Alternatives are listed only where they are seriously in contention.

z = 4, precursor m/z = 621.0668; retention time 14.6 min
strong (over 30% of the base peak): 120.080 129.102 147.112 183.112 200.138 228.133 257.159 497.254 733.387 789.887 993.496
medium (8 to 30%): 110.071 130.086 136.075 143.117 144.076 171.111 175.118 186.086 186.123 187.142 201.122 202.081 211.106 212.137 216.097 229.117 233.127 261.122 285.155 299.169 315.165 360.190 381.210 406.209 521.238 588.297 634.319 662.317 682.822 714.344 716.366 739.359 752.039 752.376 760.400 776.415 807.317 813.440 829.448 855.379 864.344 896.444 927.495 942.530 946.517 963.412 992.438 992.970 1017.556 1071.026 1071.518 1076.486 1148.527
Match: INLGVGAYRDEN(deam)GKPYVLDC(cam)VK
Reliability: more likely than not
Peaks accounted for: 129.102 (y1-H2O), 228.133 (b2), 993.496 (y8), 497.254 (y8^2+), 200.138 (a2), 733.387 (y6), 147.112 (y1), 634.319 (y5), 211.106 (b2-NH3), 896.444 (y7), 261.122 (y4^2+), 136.075 (imm. Y), 285.155 (int(NLG)), 406.209 (y3), 752.376 (y20^3+ 13C), 927.495 (b9-NH3), 716.366 (y6-NH3), 714.344 (y19^3+), 360.190 (int(PYV)), 130.086 (y1-NH3), 229.117 (int(LD)), 186.123 (int(GK)), 992.970 (y17^2+), 201.122 (int(LD-CO)), 662.317 (y17^3+), 143.117 (int(LG-CO)), 381.210 (b4-NH3), 588.297 (int(PYVLD)), 521.238 (y4), 752.039 (y20^3+), 171.111 (int(LG))

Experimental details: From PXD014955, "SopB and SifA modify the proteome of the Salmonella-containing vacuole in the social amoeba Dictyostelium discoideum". Species listed for the study: Dictyostelium discoideum and Salmonella enterica subsp. enterica serovar Typhimurium str. 14028S. Sample conditions: fraction: gel slice 6. The enzyme used for digestion was trypsin. Recorded with HCD fragmentation (instrument: Q Exactive).